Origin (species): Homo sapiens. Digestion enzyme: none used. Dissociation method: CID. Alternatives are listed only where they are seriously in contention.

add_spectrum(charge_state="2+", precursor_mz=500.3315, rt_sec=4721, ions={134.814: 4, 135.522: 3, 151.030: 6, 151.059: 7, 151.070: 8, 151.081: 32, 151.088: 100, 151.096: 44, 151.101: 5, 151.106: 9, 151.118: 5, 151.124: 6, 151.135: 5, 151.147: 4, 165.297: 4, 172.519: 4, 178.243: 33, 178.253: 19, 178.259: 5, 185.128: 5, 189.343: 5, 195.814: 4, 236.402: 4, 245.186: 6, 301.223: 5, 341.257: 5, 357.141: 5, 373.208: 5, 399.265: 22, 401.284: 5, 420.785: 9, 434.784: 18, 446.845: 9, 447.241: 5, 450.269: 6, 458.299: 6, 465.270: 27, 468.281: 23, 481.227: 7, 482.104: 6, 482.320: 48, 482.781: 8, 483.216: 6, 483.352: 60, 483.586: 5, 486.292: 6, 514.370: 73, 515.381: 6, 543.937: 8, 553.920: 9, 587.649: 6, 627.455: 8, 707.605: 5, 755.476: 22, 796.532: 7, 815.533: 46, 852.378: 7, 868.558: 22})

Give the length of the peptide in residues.
Residue count: 9.

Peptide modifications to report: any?
No modifications to list.

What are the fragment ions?
245.186 y2 +LI | 401.284 y3 +R | 514.370 y4 +L | 627.455 y5 +I | 815.533 y7 +ST | 185.128 b2 +IA | 373.208 b4 +ST | 486.292 b5 +I | 755.476 b7 +LR | 868.558 b8 +L | 434.784 b8^2+ | 399.265 y7-H2O^2+ | 468.281 b5-H2O | 458.299 a5

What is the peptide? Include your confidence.
1. IASTILRLI (99%)

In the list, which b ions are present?
b2, b4, b5, b7 and b8.